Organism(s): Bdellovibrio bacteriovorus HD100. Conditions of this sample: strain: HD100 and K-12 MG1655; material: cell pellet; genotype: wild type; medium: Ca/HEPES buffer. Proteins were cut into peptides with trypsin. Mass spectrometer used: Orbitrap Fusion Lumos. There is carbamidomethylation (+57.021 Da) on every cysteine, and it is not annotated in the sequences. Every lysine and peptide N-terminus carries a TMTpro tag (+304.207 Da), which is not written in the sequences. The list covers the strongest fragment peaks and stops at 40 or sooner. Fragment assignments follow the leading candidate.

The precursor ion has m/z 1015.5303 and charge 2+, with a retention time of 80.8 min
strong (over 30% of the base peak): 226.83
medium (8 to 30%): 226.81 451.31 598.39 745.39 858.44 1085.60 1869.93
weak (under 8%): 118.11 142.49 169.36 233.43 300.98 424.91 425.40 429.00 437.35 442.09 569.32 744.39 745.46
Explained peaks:
y1 451.31
a2 569.32
y2 598.39
b3 744.39
y3 745.46
b4 858.44
y6 1085.60
Leading candidate: EYFNSPDQFFK [very strong]
Modified residues: only the fixed ones | Monoisotopic mass: 2029.0442 Da | Share of listed intensity explained: 23% | Bond coverage: 6 of 10 | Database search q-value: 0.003 | Species: Bdellovibrio bacteriovorus | Measured neutral mass: 2029.046 Da